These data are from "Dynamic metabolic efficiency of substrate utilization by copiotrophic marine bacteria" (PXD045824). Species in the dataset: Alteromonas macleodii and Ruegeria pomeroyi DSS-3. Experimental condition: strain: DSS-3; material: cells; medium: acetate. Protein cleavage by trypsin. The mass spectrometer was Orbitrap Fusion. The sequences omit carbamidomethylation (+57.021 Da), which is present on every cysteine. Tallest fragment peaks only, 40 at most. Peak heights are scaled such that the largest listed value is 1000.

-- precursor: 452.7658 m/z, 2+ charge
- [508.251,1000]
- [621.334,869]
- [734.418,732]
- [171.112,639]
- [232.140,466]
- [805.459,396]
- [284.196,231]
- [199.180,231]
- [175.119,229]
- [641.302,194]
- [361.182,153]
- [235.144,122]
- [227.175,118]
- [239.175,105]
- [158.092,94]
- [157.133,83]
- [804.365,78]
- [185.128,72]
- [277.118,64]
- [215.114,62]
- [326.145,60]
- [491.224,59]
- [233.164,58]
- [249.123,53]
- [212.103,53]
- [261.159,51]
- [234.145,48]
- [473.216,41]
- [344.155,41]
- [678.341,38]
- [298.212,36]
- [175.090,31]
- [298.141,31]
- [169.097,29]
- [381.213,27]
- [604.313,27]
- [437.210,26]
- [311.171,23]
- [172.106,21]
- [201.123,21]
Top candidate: VALLFEGR (probable); alternatively VAILFEGR (unlikely)
The sequence fits with Ile and with Leu.
Elemental formula: C42H69N11O11 | Mass error: -0.8 ppm | Explained intensity: 86% | Backbone bonds with an ion: 7 of 7 | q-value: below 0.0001 | Protein's organism: Ruegeria pomeroyi | Measured neutral mass: 903.517 Da | Order not fixed by the main ion series: none
Identified fragments (first sequence): y4 = 508.251 | y5 = 621.334 | y6 = 734.418 | b2 = 171.112 | y2 = 232.140 | y7 = 805.459 | b3 = 284.196 | int LL-CO = 199.180 | y1 = 175.119 | y3 = 361.182 | int LL = 227.175 | y1-NH3 = 158.092 | int AL-CO = 157.133 | int AL = 185.128 | int FE = 277.118 | y2-NH3 = 215.114 | y4-NH3 = 491.224 | int LF-CO = 233.164 | int FE-CO = 249.123 | int LF = 261.159 | y3-NH3 = 344.155 | int ALL = 298.212 | y5-NH3 = 604.313 | y5 2+ = 311.171